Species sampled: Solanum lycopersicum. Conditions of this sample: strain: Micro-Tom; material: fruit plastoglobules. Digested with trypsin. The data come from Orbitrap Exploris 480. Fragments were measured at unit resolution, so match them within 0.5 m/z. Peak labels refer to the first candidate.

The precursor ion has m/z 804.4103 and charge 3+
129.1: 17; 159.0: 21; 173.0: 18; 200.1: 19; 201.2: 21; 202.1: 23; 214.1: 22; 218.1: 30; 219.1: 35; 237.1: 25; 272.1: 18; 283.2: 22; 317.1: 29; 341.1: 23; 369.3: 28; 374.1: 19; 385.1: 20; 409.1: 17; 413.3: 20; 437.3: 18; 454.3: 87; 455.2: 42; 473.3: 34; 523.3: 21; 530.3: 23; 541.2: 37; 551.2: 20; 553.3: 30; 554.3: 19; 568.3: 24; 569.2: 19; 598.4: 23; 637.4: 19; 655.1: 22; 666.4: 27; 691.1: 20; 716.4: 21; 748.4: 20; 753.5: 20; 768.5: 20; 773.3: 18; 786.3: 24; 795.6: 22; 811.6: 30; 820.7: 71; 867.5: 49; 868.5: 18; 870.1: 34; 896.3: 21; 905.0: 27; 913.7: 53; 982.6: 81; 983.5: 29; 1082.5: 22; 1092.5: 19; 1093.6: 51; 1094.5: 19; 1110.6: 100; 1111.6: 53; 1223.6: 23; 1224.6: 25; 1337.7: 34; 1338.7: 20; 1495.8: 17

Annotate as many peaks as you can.
- 218.1: y2
- 317.1: y3
- 454.3: y4
- 553.3: y5
- 666.4: y6
- 753.5: y7
- 867.5: y8
- 982.6: y9
- 1110.6: y10
- 1223.6: y11
- 1337.7: y12
- 1495.8: y14
- 748.4: y14 2+
- 820.7: y16 2+
- 870.1: y17 2+
- 913.7: y18 2+
- 173.0: b2
- 272.1: b3
- 473.3: b5
- 237.1: b5 2+
- 773.3: b16 2+
- 129.1: y1-H2O
- 200.1: y2-H2O
- 201.2: y2-NH3
- 437.3: y4-NH3
- 1092.5: y10-H2O
- 1093.6: y10-NH3
- 568.3: b6-H2O
- 868.5: y8 13C
- 983.5: y9 13C
- 1094.5: y10-NH3 13C
- 1111.6: y10 13C
- 1338.7: y12 13C

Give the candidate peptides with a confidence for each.
1) GDVNSISVGSGTNIQDNSLVHVAK (near certain)